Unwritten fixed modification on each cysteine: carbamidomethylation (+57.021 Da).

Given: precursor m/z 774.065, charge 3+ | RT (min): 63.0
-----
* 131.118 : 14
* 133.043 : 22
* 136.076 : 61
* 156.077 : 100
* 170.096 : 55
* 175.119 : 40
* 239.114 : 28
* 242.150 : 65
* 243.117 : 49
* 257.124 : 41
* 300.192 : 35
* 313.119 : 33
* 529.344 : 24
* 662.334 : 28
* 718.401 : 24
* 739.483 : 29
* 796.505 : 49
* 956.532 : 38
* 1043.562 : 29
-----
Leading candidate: LQLEYCNLTAASCGPLAAVLR
Reliability: fairly high, 90%
Modified residues: only the fixed ones | Theoretical neutral mass: 2319.1715 Da | Bonds covered: 7 of 20 | Organism: Equus caballus | Neutral mass: 2319.173 Da
Fragment ions: 133.043 = immonium C(cam); 136.076 = immonium Y; 175.119 = y1; 242.150 = b2; 529.344 = y5; 739.483 = y7; 796.505 = y8; 956.532 = y9; 1043.562 = y10

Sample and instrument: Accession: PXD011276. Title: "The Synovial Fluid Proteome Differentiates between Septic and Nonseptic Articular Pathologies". The sample material stems from Equus caballus. Digest: trypsin. The peptides were measured on Q Exactive.